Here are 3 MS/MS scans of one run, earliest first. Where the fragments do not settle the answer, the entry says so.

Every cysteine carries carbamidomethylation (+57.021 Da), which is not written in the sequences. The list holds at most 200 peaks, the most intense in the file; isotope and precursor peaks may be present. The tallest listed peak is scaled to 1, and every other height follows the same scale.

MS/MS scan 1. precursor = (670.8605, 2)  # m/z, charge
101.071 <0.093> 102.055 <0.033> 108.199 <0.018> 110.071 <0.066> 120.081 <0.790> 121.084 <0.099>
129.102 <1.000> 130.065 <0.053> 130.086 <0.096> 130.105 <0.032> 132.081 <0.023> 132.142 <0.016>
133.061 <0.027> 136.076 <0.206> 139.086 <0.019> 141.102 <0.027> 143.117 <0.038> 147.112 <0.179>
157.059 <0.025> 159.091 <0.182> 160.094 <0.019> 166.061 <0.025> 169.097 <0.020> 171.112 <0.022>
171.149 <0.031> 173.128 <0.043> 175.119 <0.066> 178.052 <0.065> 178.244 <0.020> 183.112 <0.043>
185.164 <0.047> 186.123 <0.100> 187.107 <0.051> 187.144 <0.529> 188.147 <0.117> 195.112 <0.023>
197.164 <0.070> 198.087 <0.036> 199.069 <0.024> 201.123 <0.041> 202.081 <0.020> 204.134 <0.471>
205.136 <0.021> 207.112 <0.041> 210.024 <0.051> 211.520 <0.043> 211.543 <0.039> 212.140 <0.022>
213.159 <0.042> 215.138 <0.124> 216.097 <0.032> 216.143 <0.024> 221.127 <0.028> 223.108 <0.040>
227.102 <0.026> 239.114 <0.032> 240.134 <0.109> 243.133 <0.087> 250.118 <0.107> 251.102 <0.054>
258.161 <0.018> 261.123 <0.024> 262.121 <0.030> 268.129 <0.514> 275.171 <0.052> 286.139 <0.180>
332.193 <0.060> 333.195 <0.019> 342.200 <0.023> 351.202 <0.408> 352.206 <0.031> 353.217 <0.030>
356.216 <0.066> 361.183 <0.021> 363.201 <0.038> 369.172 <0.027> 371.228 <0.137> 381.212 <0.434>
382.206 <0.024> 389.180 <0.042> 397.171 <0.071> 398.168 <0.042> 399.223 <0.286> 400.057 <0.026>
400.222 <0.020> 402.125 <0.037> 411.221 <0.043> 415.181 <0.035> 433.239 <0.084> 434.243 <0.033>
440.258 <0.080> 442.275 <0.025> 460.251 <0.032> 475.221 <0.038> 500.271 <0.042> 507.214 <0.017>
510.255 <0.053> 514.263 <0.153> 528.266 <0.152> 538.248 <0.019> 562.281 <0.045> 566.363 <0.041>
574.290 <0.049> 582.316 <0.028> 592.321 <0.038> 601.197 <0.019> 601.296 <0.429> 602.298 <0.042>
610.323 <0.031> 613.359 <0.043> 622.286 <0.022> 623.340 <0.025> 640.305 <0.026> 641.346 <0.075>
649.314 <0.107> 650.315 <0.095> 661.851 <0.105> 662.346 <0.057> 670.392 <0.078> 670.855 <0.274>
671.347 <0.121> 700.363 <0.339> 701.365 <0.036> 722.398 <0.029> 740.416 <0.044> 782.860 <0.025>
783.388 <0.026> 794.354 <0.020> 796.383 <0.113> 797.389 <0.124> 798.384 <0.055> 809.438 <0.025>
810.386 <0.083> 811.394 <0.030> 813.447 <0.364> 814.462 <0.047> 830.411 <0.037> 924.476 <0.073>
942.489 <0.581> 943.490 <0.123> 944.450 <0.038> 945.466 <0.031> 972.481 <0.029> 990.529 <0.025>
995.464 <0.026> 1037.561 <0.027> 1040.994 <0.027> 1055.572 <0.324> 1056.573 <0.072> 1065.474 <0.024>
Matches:
1. (fo)-EKLELVSYFGK, 50%
2. EK(fo)LELVSYFGK, 35%
Source protein: 2',3'-cyclic-nucleotide 3'-phosphodiesterase (Cnp, P16330)
Position in protein: 233-243
Marked peaks, taking the likeliest candidate: 147.112 -> y1+, 204.134 -> y2+, 351.202 -> y3+, 514.263 -> y4+, 601.296 -> y5+, 700.363 -> y6+, 813.447 -> y7+, 942.489 -> y8+, 1055.572 -> y9+, 286.139 -> b2+, 399.223 -> b3+, 528.266 -> b4+, 641.346 -> b5+, 740.416 -> b6+, 129.102 -> y1-H2O+, 130.086 -> y1-NH3+, 186.123 -> y2-H2O+, 187.107 -> y2-NH3+, 333.195 -> y3-H2O+, 924.476 -> y8-H2O+, 1037.561 -> y9-H2O+, 268.129 -> b2-H2O+, 381.212 -> b3-H2O+, 510.255 -> b4-H2O+, 623.340 -> b5-H2O+, 809.438 -> b7-H2O+, 371.228 -> a3+, 500.271 -> a4+, 613.359 -> a5+, 661.851 -> prec-H2O++, 670.855 -> prec++, 185.164 -> internal LV-CO, 213.159 -> internal LV, 215.138 -> internal LE-CO, 223.108 -> internal SY-CO, 243.133 -> internal LE, 251.102 -> internal SY, 342.200 -> internal ELV, 356.216 -> internal LEL, 398.168 -> internal SYF, 102.055 -> imm. E, 120.081 -> imm. F, 136.076 -> imm. Y, 121.084 -> imm. F M+1, 130.105 -> y1-H2O+ M+1, 205.136 -> y2+ M+1, 216.143 -> internal LE-CO M+1, 352.206 -> y3+ M+1, 400.222 -> b3+ M+1, 602.298 -> y5+ M+1, 662.346 -> prec-H2O++ M+1, 671.347 -> prec++ M+1, 701.365 -> y6+ M+1, 814.462 -> y7+ M+1, 943.490 -> y8+ M+1, 1056.573 -> y9+ M+1

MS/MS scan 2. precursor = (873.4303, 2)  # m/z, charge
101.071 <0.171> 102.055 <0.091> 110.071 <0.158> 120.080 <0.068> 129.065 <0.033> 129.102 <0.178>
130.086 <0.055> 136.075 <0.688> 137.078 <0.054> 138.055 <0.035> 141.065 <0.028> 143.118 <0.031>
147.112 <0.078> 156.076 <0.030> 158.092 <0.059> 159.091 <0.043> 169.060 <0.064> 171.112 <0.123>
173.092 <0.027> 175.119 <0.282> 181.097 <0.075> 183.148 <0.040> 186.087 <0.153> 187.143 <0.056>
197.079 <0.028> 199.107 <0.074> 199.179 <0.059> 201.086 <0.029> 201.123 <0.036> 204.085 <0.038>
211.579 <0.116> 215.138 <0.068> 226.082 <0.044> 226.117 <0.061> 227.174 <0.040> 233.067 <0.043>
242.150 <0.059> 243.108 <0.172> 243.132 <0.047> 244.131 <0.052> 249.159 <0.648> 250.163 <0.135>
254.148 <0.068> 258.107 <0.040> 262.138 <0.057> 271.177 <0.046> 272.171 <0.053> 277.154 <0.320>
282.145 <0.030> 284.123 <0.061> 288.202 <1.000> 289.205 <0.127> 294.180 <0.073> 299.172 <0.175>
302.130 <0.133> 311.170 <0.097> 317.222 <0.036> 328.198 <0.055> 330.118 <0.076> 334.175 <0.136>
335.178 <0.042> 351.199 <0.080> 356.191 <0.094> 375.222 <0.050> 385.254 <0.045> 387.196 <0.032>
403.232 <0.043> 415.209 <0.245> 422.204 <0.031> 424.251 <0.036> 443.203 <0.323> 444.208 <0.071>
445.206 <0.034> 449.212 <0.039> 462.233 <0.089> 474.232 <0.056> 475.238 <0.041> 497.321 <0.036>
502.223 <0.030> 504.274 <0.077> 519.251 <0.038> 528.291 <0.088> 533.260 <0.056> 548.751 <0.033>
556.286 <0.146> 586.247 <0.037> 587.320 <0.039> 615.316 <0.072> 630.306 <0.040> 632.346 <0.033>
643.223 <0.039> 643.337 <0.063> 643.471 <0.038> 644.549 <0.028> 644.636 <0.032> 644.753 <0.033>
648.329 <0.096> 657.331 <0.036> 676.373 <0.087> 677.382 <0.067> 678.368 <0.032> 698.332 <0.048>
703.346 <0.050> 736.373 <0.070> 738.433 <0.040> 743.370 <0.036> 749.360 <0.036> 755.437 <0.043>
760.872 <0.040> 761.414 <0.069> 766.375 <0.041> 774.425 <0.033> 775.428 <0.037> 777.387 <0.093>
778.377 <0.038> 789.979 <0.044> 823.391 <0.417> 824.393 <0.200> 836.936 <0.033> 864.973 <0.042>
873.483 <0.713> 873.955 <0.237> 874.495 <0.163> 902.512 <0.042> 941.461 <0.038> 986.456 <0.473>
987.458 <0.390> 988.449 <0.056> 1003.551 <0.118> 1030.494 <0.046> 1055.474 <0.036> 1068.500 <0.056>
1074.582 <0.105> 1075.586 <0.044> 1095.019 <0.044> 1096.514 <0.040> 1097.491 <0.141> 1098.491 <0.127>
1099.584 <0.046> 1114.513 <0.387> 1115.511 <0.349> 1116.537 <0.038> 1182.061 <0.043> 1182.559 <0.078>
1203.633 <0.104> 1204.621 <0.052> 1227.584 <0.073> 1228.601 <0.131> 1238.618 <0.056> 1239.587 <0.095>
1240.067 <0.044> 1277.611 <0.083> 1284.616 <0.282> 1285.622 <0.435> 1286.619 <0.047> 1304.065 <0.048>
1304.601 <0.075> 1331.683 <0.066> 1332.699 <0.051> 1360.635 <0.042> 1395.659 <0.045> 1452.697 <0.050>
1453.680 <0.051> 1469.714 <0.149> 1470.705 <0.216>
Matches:
1. YLGQGLQYGS(fo)FTDLR, 80%
2. YLGQGLQYGSFT(fo)DLR, 5%
Marked peaks, taking the likeliest candidate: 175.119 -> y1+, 288.202 -> y2+, 403.232 -> y3+, 504.274 -> y4+, 766.375 -> y6+, 823.391 -> y7+, 986.456 -> y8+, 1114.513 -> y9+, 1284.616 -> y11+, 277.154 -> b2+, 334.175 -> b3+, 462.233 -> b4+, 519.251 -> b5+, 158.092 -> y1-NH3+, 271.177 -> y2-NH3+, 1097.491 -> y9-NH3+, 548.751 -> y9-H2O++, 1395.659 -> y12-NH3+, 698.332 -> y12-NH3++, 445.206 -> b4-NH3+, 502.223 -> b5-NH3+, 615.316 -> b6-NH3+, 743.370 -> b7-NH3+, 249.159 -> a2+, 143.118 -> internal LG-CO, 171.112 -> internal LG, 186.087 -> internal GQ, 242.150 -> internal LQ, 243.108 -> internal GQG, 299.172 -> internal LGQ, 356.191 -> internal LGQG, 101.071 -> imm. Q, 120.080 -> imm. F, 136.075 -> imm. Y, 137.078 -> imm. Y M+1, 250.163 -> a2+ M+1, 289.205 -> y2+ M+1, 335.178 -> b3+ M+1, 824.393 -> y7+ M+1, 987.458 -> y8+ M+1, 988.449 -> y8+ M+2, 1098.491 -> y9-NH3+ M+1, 1115.511 -> y9+ M+1, 1285.622 -> y11+ M+1, 1286.619 -> y11+ M+2

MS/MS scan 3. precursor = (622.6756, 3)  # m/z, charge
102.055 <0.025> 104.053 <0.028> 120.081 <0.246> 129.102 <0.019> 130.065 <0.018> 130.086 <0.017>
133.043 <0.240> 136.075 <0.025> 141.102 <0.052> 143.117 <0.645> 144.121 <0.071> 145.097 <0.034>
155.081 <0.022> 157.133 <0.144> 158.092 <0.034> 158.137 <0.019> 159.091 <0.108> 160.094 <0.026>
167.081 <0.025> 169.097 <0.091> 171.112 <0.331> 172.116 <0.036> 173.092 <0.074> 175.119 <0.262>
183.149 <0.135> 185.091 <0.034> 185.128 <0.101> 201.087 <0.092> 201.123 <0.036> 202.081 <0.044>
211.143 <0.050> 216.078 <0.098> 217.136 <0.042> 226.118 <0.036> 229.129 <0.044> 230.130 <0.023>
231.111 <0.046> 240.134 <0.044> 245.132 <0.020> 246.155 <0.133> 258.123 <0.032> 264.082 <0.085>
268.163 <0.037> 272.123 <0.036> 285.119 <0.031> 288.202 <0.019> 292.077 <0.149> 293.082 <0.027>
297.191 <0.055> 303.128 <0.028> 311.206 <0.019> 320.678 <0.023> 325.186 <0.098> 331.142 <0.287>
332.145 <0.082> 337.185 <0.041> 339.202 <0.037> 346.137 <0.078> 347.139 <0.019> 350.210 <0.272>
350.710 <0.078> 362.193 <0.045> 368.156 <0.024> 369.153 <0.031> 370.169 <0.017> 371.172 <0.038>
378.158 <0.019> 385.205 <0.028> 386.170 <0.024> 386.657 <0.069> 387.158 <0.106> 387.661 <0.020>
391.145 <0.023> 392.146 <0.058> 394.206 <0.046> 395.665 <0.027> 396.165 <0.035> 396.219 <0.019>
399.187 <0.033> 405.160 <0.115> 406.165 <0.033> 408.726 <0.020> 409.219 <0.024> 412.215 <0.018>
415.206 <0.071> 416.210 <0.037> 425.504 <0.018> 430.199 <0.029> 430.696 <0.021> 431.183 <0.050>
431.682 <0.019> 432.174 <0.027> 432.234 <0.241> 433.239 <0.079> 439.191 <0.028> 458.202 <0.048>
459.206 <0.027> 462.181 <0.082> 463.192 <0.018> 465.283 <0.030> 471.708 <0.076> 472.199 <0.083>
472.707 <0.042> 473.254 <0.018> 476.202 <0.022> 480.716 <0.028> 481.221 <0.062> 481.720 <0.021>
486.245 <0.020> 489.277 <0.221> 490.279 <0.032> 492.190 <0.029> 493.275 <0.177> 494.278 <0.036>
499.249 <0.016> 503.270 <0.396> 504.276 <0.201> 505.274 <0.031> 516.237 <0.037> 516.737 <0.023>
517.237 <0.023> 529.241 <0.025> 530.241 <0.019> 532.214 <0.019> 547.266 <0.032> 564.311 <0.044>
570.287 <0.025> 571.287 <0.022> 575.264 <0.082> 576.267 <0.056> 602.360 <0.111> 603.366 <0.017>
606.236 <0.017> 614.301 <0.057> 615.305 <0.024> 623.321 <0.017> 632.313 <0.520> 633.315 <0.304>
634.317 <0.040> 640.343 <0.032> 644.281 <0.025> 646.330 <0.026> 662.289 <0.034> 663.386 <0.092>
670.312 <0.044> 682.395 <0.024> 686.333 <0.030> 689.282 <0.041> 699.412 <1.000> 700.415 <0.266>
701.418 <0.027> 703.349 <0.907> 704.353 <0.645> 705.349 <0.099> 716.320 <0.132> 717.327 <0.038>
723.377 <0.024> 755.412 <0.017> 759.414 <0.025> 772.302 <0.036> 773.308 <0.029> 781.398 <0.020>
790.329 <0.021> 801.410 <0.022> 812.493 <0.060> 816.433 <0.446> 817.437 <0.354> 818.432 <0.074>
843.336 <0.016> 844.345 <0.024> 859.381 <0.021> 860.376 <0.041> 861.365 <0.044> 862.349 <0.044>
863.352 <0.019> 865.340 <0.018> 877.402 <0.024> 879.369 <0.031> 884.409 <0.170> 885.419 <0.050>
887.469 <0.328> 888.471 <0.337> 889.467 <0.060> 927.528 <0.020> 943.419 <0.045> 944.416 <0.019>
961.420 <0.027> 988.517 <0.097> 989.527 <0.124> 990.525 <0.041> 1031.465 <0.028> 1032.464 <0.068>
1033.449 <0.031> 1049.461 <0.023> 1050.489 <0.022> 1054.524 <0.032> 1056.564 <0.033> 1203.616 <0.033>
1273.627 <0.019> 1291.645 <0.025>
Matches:
1. VAPAPAGVFT(fo)DIPISNIR, 85%
Elemental formula: C85H136N22O25
Calculated mass: 1865.0047 Da
Precursor error: +0.1 ppm
Source protein: Dihydrolipoyllysine-residue acetyltransferase component of pyruvate dehydrogenase complex, mitochondrial (Dlat, Q8BMF4)
Position in protein: 407-424
Marked peaks: 175.119 -> y1+, 288.202 -> y2+, 489.277 -> y4+, 602.360 -> y5+, 699.412 -> y6+, 350.210 -> y6++, 812.493 -> y7+, 927.528 -> y8+, 1056.564 -> y9+, 171.112 -> b2+, 268.163 -> b3+, 339.202 -> b4+, 564.311 -> b7+, 663.386 -> b8+, 1054.524 -> b11+, 158.092 -> y1-NH3+, 682.395 -> y6-NH3+, 755.412 -> y14-H2O++, 143.117 -> a2+, 311.206 -> a4+, 226.118 -> internal PAG, 240.134 -> internal APA, 325.186 -> internal PAGV, 337.185 -> internal APAP, 392.146 -> internal FT(fo)D, 394.206 -> internal PAPAG, 412.215 -> internal PISN, 493.275 -> internal PAPAGV, 120.081 -> imm. F, 144.121 -> a2+ M+1, 172.116 -> b2+ M+1, 350.710 -> y6++ M+1, 490.279 -> y4+ M+1, 494.278 -> internal PAPAGV M+1, 603.366 -> y5+ M+1, 700.415 -> y6+ M+1, 701.418 -> y6+ M+2

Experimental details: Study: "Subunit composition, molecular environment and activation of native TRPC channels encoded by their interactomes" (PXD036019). The study's record names Mus musculus and Rattus norvegicus. Conditions of this sample: material: brain plasma membrane-enriched fraction; genotype: TRPC1 knockout; treatment: affinity purification with anti-TRPC1 antibodies (1A+1B); extract: solubilised in ComplexioLyte CL-91. Digestion of the proteins employed trypsin.